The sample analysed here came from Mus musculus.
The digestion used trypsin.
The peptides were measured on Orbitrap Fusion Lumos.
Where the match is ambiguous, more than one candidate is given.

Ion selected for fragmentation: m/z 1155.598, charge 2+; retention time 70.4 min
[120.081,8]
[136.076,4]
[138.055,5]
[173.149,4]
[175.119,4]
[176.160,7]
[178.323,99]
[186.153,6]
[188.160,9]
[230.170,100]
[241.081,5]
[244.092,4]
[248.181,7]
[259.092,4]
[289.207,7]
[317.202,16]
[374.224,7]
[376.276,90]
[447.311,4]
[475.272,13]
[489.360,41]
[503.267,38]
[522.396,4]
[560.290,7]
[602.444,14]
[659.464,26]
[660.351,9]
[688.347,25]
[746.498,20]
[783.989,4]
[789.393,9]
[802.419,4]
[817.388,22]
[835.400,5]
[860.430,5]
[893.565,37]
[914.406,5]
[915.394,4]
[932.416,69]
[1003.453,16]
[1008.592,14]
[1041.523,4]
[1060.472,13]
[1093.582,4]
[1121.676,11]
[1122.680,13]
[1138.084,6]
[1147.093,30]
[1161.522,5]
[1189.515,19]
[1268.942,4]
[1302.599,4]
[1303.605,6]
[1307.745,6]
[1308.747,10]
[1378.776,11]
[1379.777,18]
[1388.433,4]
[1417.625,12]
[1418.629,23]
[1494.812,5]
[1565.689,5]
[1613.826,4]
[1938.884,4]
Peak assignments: {"376.276": "y1", "489.360": "y2", "602.444": "y3", "659.464": "y4", "746.498": "y5", "893.565": "y6", "1008.592": "y7", "1121.676": "y8", "1307.745": "y10", "1378.776": "y11", "317.202": "b1", "374.224": "b2", "503.267": "b3", "560.290": "b4", "688.347": "b5", "817.388": "b6", "932.416": "b7", "1003.453": "b8", "1060.472": "b9", "1189.515": "b10", "1302.599": "b11", "1417.625": "b12", "914.406": "b7-H2O", "915.394": "b7-NH3", "289.207": "a1", "475.272": "a3", "660.351": "a5", "789.393": "a6", "1161.522": "a10", "1147.093": "precursor-NH3(2+)", "244.092": "int GEG", "120.081": "immonium F", "230.170": "intact tag", "1122.680": "y8 isotope", "1303.605": "b11 isotope", "1379.777": "y11 isotope"}
Plausible peptides:
1. (+229.16)-SGEGQEDAGELDFSGLLK(+229.16), high
Mods: a TMT 6/10/11-plex tag on the N-terminus and a TMT 6/10/11-plex tag on K18; Elemental formula: C94[13C]8H162N22[15N]2O36; Intensity explained: 75%; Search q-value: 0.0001; Source protein: Myosin-binding protein C, slow-type (Mybpc1, A0A571BEN1); Location: 165-182; Taxon: Mus musculus